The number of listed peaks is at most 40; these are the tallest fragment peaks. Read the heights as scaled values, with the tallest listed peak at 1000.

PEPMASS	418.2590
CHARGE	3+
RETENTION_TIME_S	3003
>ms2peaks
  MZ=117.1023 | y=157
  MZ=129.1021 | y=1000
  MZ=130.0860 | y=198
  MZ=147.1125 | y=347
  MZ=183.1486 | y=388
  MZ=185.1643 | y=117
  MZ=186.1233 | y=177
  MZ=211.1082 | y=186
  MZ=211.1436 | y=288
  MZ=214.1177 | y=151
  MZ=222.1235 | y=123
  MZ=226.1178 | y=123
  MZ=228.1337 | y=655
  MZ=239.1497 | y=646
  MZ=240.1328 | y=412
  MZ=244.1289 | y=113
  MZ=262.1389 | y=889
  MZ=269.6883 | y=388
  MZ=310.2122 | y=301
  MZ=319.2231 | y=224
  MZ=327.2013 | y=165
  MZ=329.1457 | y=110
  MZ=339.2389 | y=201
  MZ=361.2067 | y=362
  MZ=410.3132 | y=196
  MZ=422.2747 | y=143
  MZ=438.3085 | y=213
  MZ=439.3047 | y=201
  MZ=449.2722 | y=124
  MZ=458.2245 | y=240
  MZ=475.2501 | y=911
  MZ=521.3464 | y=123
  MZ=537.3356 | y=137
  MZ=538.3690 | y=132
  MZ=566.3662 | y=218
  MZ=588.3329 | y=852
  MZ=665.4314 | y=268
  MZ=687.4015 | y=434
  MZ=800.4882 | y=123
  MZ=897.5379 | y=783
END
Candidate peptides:
1. VQKPIVINVDK (0.99)
Precursor error: +0.1 ppm; Cleavages seen: 9 of 10; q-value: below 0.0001; Protein match: Large ribosomal subunit protein uL15 (rplO, A0AAI8MLQ6); Residues: 69-79; Stretches of unproven order: V1-Q2
Fragment ions: 129.10 -> y1-H2O, 130.09 -> y1-NH3, 147.11 -> y1, 183.15 -> PI-CO internal, 186.12 -> NV-CO internal, 211.11 -> b2-NH3, 211.14 -> PI internal, 214.12 -> NV internal, 228.13 -> b2, 244.13 -> y2-H2O, 262.14 -> y2, 310.21 -> PIV internal, 327.20 -> VIN internal, 329.15 -> NVD internal, 339.24 -> KPI internal, 361.21 -> y3, 438.31 -> KPIV internal, 449.27 -> y8++, 458.22 -> y4-NH3, 475.25 -> y4, 537.34 -> PIVIN internal, 538.37 -> a5, 566.37 -> b5, 588.33 -> y5, 665.43 -> b6, 687.40 -> y6, 800.49 -> y7, 897.54 -> y8

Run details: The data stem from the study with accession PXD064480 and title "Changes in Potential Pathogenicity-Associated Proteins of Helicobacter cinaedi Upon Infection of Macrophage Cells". The sample material stems from Helicobacter cinaedi CCUG 18818 = ATCC BAA-847. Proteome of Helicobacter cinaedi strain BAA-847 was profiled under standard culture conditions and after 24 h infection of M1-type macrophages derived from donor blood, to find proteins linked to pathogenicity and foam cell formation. Recorded for this sample: strain: ATCC BAA-847. Protein digestion was performed with trypsin. Instrument: Q Exactive HF.